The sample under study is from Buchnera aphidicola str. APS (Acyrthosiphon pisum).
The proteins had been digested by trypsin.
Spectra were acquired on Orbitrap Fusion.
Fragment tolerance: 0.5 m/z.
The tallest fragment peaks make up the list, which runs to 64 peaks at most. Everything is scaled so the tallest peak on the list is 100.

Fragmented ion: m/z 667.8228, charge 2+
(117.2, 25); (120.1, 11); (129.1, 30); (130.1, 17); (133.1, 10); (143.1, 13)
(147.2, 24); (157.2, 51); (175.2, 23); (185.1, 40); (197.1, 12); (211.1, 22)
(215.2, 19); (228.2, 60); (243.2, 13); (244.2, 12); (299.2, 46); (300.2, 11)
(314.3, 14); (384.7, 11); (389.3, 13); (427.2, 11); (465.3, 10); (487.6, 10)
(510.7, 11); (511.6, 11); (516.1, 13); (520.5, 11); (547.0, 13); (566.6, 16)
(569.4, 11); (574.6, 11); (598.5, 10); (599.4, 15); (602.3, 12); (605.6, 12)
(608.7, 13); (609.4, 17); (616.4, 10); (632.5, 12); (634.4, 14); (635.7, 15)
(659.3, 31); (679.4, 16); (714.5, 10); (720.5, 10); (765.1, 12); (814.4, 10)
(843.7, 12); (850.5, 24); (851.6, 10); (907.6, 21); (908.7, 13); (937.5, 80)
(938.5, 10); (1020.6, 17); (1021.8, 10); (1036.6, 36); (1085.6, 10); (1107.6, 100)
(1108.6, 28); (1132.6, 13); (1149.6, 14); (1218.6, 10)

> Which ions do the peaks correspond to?
157.2	y1-H2O+
175.2	y1+
211.1	b2-NH3+
228.2	b2+
299.2	b3+
634.4	y5+
659.3	precursor-H2O++
814.4	b8+
850.5	y7+
851.6	y7+ isotope
937.5	y8+
938.5	y8+ isotope
1036.6	y9+
1107.6	y10+
1108.6	y10+ isotope
1132.6	a11+
1218.6	y11-NH3+

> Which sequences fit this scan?
VQAVSSELC[Carbamidomethyl]GER
Chance of being right: 0.99

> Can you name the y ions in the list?
y1, y5, y7, y8, y9 and y10.

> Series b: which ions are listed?
b2, b3 and b8.

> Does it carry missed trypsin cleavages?
None were missed.

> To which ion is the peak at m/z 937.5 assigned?
The ion y8+ accounts for m/z 937.5: the last 8 residues (SSELCGER), charge 1+.